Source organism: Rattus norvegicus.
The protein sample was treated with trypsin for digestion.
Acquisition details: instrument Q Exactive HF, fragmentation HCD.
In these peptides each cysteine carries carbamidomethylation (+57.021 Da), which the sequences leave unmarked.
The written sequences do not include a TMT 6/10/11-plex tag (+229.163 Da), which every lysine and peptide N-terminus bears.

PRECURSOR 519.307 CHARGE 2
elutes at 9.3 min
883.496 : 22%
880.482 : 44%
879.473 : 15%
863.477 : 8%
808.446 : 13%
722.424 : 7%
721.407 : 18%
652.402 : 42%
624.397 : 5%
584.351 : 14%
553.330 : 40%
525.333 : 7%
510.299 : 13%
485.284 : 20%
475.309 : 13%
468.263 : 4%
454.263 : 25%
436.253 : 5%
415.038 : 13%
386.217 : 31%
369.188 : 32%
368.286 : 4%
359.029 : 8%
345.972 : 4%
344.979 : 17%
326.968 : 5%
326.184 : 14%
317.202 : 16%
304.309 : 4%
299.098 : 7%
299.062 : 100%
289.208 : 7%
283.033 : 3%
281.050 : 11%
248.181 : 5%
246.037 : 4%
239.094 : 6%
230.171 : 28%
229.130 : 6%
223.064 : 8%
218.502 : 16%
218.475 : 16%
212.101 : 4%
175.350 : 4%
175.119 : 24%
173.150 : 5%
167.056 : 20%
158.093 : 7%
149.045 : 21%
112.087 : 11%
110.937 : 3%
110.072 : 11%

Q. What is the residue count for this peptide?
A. The peptide is 8 residues long.

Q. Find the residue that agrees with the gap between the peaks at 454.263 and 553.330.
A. The spacing comes out at 99.067. That corresponds to valine (V), residue mass 99.068.

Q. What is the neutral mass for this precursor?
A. 1036.599 Da, the result of (m/z minus 1.00728) times 2.

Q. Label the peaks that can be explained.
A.
175.119  y1
386.217  y4
485.284  y5
584.351  y6
721.407  y7
317.202  b1
454.263  b2
553.330  b3
652.402  b4
158.093  y1-NH3
369.188  y4-NH3
468.263  y5-NH3
436.253  b2-H2O
289.208  a1
525.333  a3
510.299  parent-H2O++
212.101  internal PGG
110.072  imm H
112.087  imm R-NH3
230.171  tag ion

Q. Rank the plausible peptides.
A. SHVVPGGR (99%)

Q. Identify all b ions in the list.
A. b1, b2, b3 and b4.